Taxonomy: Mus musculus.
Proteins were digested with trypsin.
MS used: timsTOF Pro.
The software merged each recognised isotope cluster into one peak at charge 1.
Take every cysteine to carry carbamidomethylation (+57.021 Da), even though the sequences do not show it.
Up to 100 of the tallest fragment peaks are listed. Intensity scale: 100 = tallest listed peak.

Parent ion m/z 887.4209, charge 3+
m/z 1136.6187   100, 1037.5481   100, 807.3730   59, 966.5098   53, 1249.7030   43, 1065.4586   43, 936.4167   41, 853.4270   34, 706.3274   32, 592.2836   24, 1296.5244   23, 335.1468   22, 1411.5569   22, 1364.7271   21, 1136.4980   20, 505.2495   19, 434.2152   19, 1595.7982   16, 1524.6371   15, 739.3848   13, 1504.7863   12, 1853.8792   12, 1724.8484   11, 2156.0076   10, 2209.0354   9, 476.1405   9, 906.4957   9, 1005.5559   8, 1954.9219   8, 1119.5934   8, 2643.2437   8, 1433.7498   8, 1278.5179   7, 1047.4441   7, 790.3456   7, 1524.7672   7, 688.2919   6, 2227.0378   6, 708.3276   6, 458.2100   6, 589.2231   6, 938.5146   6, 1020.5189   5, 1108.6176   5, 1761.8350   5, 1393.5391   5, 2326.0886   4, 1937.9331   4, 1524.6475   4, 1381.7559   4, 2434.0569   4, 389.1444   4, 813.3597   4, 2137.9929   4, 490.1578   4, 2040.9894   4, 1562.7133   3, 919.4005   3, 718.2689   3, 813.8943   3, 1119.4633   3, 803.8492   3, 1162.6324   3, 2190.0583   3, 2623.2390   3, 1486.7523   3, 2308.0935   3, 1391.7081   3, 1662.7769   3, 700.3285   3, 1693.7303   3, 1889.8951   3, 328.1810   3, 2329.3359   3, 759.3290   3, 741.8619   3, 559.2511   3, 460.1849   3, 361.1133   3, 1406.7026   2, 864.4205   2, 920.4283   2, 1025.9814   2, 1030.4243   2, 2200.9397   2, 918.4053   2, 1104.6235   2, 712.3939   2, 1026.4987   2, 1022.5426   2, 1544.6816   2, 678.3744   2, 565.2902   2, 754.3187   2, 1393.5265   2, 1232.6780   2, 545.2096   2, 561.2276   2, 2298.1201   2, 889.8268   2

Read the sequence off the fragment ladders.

In neutral form, the 3+ precursor at m/z 887.4209 has a mass of 2659.241 Da.

y-ion ladder, read starting at the C-terminus, from H2O plus a proton (19.018):
y2 335.1468: +316.1290 = a gap consistent with C(+57.02) + R
y3 434.2152: +99.0684 = V
y4 505.2495: +71.0343 = A
y5 592.2836: +87.0341 = S
y6 706.3274: +114.0438 = N
y7 807.3730: +101.0456 = T
y8 936.4167: +129.0437 = E
y9 1065.4586: +129.0419 = E
y10 1136.4980: +71.0394 = A
y11 1296.5244: +160.0264 = C(+57.02)
y12 1411.5569: +115.0325 = D
y13 1524.6371: +113.0802 = L/I
Difference between MH+ and the last y ion: 1135.61 = residues not identified by this step

b series, N-terminal end first, starting from the mass of a proton (1.007):
b ion 458.2100: +457.2027 = residues not identified by this step
b ion 739.3848: +281.1748 = residues not identified by this step
b ion 853.4270: +114.0422 = N
b ion 966.5098: +113.0828 = L/I
b ion 1037.5481: +71.0383 = A
b ion 1136.6187: +99.0706 = V
b ion 1249.7030: +113.0843 = L/I
b ion 1364.7271: +115.0241 = D
b ion 1524.7672: +160.0401 = C(+57.02)
b ion 1595.7982: +71.0310 = A
b ion 1724.8484: +129.0502 = E
b ion 1853.8792: +129.0308 = E
b ion 1954.9219: +101.0427 = T
b ion 2156.0076: +201.0857 = a gap consistent with N + S
b ion 2227.0378: +71.0302 = A
b ion 2326.0886: +99.0508 = V
Taking water and the last b ion from MH+ leaves 316.15 = a gap consistent with C(+57.02) + R

What the steps support is [gap 457.2027][gap 281.1748]NLAVLDCAEETNSAV[gap 316.1290]; they leave the rest open. Read L as L or I.

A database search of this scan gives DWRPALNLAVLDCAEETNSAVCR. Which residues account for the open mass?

Gap 457.2027 -> DWR (457.207)
Gap 281.1748 -> PAL (281.174)
Gap 316.1290 -> C[Carbamidomethyl]R (316.132)
Whole peptide: calculated 2659.248 Da, measured 2659.241.

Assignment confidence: confident, 99%
Labelled peaks: 335.1468 -> y_2+, 361.1133 -> int CAE, 389.1444 -> int LDC, 434.2152 -> y_3+, 458.2100 -> b_3+, 460.1849 -> int LDCA, 476.1405 -> int DCAE, 490.1578 -> int CAEE, 505.2495 -> y_4+, 592.2836 -> y_5+, 706.3274 -> y_6+, 739.3848 -> b_6+, 790.3456 -> y_7-NH3+, 803.8492 -> y_14-NH3++, 807.3730 -> y_7+, 853.4270 -> b_7+, 918.4053 -> y_8-H2O+, 919.4005 -> y_8-NH3+, 936.4167 -> y_8+, 938.5146 -> a_8+, 966.5098 -> b_8+, 1020.5189 -> b_9-NH3+, 1025.9814 -> b_18-H2O++, 1037.5481 -> b_9+, 1047.4441 -> y_9-H2O+, 1065.4586 -> y_9+, 1108.6176 -> a_10+, 1119.4633 -> y_10-NH3+, 1119.5934 -> b_10-NH3+, 1136.4980 -> y_10+, 1136.6187 -> b_10+, 1232.6780 -> b_11-NH3+, 1249.7030 -> b_11+, 1278.5179 -> y_11-H2O+, 1296.5244 -> y_11+, 1364.7271 -> b_12+, 1393.5391 -> y_12-H2O+, 1411.5569 -> y_12+, 1524.6371 -> y_13+, 1524.7672 -> b_13+, 1595.7982 -> b_14+, 1724.8484 -> b_15+, 1853.8792 -> b_16+, 1954.9219 -> b_17+, 2137.9929 -> b_19-H2O+, 2156.0076 -> b_19+, 2209.0354 -> b_20-H2O+, 2227.0378 -> b_20+, 2298.1201 -> a_21+, 2308.0935 -> b_21-H2O+, 2326.0886 -> b_21+